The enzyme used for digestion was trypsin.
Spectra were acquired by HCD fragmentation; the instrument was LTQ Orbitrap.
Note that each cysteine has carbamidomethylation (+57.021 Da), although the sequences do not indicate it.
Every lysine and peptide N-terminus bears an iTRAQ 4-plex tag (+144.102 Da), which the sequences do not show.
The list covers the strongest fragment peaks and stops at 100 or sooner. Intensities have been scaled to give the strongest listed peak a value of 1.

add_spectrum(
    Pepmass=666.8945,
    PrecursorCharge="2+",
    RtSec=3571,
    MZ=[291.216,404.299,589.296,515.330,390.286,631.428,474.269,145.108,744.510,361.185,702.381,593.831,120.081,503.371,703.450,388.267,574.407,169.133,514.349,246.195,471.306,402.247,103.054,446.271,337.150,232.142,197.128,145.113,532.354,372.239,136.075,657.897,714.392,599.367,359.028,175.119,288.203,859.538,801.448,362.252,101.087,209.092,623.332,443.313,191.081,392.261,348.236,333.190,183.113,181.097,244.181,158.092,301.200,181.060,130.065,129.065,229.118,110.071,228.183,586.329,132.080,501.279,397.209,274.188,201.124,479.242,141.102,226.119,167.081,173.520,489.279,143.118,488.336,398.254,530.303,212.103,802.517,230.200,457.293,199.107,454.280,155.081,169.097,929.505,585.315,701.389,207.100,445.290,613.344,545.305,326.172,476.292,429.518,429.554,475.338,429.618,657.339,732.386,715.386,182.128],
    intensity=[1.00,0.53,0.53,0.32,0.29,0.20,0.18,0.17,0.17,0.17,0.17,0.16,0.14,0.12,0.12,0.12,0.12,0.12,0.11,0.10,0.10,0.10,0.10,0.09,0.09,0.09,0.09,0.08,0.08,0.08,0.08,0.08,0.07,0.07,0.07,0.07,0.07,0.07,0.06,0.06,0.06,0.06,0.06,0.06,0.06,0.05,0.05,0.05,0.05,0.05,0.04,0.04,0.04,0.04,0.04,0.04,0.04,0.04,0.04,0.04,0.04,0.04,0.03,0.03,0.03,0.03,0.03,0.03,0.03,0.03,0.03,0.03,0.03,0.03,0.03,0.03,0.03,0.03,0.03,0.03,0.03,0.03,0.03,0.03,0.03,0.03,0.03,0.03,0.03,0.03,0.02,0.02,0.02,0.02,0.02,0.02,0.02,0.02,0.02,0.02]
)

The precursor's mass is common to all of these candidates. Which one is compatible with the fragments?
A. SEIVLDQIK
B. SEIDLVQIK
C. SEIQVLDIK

Option B: SEIDLVQIK. The counts of b and y ions that match are 9 for A, 13 for B and 8 for C.

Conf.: good
Annotation: y1 291.216, y2 404.299, b4 589.296, y3-NH3 515.330, y4 631.428, b3 474.269, whole tag 145.108, y5 744.510, b2 361.185, b5 702.381, y3-H2O 514.349, a3 446.271, b1 232.142, y3 532.354, precursor-H2O 2+ 657.897, y6 859.538, b6 801.448, a2 333.190, internal ID 229.118, y1-NH3 274.188, internal ID-CO 201.124, b7 929.505